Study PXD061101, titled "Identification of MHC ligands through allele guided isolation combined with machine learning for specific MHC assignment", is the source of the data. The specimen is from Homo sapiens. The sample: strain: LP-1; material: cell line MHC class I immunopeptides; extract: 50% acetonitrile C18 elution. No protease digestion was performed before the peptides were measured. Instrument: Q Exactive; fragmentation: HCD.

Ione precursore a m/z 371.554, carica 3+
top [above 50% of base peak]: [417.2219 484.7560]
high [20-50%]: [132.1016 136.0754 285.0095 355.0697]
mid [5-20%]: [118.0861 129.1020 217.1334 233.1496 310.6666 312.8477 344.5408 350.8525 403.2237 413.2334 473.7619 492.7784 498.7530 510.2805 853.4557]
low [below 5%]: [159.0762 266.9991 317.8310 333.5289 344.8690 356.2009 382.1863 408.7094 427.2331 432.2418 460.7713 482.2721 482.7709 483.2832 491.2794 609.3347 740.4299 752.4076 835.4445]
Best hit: KPFHKIETL (0.99)
Modified residues: none | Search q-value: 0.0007 | Protein match: E3 SUMO-protein ligase ZNF451 (ZNF451, Q9Y4E5) | Position in protein: 643-651 | Protein's organism: Homo sapiens | Order taken from the database: P2-F3, K5-E7
Identified fragments: y1 (132.1016), y2 (233.1496), b7-NH3^2+ (432.2418), b8-H2O^2+ (482.2721), b8-NH3^2+ (482.7709), b8^2+ (491.2794), y8^2+ (492.7784), b4 (510.2805), y6 (740.4299)